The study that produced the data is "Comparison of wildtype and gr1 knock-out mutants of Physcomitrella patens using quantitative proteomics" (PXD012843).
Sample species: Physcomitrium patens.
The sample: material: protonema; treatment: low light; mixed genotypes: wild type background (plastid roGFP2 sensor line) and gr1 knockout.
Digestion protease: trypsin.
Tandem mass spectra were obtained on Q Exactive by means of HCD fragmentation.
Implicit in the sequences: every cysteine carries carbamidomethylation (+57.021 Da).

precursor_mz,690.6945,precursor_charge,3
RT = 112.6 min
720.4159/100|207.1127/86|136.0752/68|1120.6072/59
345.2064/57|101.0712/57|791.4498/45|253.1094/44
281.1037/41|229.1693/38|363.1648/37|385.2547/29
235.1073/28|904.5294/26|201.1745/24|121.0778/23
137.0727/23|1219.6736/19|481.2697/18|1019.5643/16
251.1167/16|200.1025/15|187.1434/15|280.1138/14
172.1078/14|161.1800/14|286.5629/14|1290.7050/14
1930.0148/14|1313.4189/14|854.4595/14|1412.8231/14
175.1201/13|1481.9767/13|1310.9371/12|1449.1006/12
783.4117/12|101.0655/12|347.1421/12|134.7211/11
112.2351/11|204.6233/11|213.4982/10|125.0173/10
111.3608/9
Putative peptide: AYQAASSTAVTDLAPTHPIR
Confidence: 0.99
Modifications: none; Elemental formula: C90H144N26O30; Error: +3.6 ppm; Intensity explained: 56%; Protein: 14-3-3 domain-containing protein (LOC112289722, A0A2K1JRC3); Organism: Physcomitrium patens; Observed mass: 2069.062 Da
Peaks accounted for: immonium Q = 101.07, immonium Y = 136.08, QA-28 internal = 172.11, y1 = 175.12, QA internal = 200.10, a2 = 207.11, b2 = 235.11, b3 = 363.16, y3 = 385.25, y6 = 720.42, y15(2+) = 783.41, y7 = 791.45, y17(2+) = 854.46, y8 = 904.53, y9 = 1019.56, y10 = 1120.61, y11 = 1219.67, y12 = 1290.71